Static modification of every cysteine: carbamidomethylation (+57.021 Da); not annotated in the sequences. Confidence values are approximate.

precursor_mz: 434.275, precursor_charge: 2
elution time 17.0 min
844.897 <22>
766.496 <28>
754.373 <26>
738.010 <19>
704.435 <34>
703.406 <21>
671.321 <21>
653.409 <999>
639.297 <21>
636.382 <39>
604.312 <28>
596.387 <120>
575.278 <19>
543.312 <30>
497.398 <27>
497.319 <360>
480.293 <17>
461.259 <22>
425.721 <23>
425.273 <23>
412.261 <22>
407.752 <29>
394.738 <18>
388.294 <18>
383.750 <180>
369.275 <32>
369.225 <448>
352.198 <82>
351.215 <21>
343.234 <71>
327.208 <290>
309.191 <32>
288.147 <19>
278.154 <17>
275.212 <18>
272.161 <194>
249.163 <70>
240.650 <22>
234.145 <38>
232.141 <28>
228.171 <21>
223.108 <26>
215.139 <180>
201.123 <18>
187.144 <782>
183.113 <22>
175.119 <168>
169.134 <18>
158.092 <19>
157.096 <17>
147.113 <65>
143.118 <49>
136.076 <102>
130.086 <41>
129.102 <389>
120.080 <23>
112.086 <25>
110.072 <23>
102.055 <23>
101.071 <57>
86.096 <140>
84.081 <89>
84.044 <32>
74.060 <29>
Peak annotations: 175.119 = y1+ +R, 369.225 = y3+ +PP, 497.319 = y4+ +K, 249.163 = y4++, 653.409 = y6+ +GV, 327.208 = y6++, 766.496 = y7+ +L, 383.750 = y7++, 215.139 = b2+ +TL, 272.161 = b3+ +G, 158.092 = y1-NH3+, 351.215 = y3-H2O+, 352.198 = y3-NH3+, 480.293 = y4-NH3+, 240.650 = y4-NH3++, 636.382 = y6-NH3+, 74.060 = a1+, 187.144 = a2+, 425.273 = prec-H2O++, 129.102 = GV-CO internal, 157.096 = GV internal, 228.171 = VK internal, 84.081 = K-NH3 immonium, 86.096 = L/I immonium, 112.086 = R-NH3 immonium
Match: TLGVKPPR - very strong
PTMs: none | Chemical formula: C39H70N12O10 | Monoisotopic mass: 866.5338 Da | Cleavages seen: 6 of 7 | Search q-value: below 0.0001 | Taxon: Toxoplasma gondii | Order not shown by the fragments: none

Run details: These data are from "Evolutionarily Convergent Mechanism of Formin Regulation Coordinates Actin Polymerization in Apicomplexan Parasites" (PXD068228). Taxon: Toxoplasma gondii ME49. Proteolysis: trypsin. The mass spectrometer was Orbitrap Eclipse.